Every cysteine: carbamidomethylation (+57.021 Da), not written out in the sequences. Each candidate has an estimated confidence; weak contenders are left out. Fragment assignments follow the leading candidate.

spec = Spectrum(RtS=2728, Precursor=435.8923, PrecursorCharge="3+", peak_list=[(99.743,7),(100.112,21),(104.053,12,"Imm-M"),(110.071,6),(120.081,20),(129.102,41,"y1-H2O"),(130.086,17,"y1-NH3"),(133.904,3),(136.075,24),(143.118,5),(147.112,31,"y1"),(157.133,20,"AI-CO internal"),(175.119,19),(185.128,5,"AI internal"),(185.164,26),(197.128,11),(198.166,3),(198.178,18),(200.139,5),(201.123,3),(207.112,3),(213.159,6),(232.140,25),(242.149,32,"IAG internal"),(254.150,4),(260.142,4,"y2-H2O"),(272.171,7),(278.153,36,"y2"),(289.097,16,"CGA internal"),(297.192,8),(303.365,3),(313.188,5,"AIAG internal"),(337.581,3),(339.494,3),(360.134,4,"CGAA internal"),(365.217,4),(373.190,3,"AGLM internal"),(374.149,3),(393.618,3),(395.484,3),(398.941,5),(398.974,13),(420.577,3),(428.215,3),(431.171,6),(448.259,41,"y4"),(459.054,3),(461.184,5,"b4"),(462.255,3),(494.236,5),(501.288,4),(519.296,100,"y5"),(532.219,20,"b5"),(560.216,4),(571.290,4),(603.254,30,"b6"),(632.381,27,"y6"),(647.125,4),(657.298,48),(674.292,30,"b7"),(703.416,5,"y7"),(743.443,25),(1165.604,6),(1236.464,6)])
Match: DKCGAAAIAGLMK - 99%
Modifications: only the fixed ones | Error: -2.3 ppm | Precursor neutral mass: 1304.655 Da | Stretches of unproven order: D1-G4, G10-L11

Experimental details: The sample was prepared from Schistosoma mansoni. Sample details: material: esophageal fragment of adult worm; time: adult, 45 days after mouse infection. Cleavage enzyme: trypsin. The mass spectrometer used for acquisition was Q Exactive HF.